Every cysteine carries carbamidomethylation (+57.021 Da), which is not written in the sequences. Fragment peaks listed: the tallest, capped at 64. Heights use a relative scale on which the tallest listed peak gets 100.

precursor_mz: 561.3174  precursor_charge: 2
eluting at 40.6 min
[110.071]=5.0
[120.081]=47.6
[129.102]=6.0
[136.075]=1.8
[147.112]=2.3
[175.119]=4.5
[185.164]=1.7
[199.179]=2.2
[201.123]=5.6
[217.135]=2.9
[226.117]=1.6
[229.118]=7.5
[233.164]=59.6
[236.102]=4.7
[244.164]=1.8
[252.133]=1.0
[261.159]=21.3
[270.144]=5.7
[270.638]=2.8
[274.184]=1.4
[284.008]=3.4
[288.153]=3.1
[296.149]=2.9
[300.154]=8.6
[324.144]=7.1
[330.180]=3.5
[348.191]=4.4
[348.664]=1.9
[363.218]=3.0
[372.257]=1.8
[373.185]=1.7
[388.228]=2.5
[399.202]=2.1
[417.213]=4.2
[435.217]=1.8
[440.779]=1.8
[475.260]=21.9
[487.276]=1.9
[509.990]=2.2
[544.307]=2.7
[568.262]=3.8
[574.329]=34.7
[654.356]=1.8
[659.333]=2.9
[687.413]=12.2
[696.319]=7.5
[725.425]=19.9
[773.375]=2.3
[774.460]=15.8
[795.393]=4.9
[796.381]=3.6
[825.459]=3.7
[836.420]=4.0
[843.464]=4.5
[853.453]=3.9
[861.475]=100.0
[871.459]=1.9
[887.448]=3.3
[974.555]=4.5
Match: FLSSLVSNVR, probability 99%
Formula: C50H84N14O15 | Matched intensity: 68% | Bonds covered: 9 of 9 | Source protein: DNA-directed primase/polymerase protein (PRIMPOL, Q96LW4) | Residues: 327-336 | Protein's organism: Homo sapiens | Order taken from the database: none
Ion assignments: 120.081 = immonium F | 175.119 = y(1) | 201.123 = int(LS) | 233.164 = a(2) | 261.159 = b(2) | 270.144 = int(LSS-H2O) | 274.184 = y(2) | 288.153 = int(LSS) | 330.180 = b(3)-H2O | 348.191 = b(3) | 388.228 = y(3) | 417.213 = b(4)-H2O | 435.217 = b(4) | 475.260 = y(4) | 574.329 = y(5) | 687.413 = y(6) | 843.464 = y(8)-H2O | 861.475 = y(8) | 974.555 = y(9)

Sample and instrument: The sample is from Homo sapiens. Note that fragmentation was by HCD.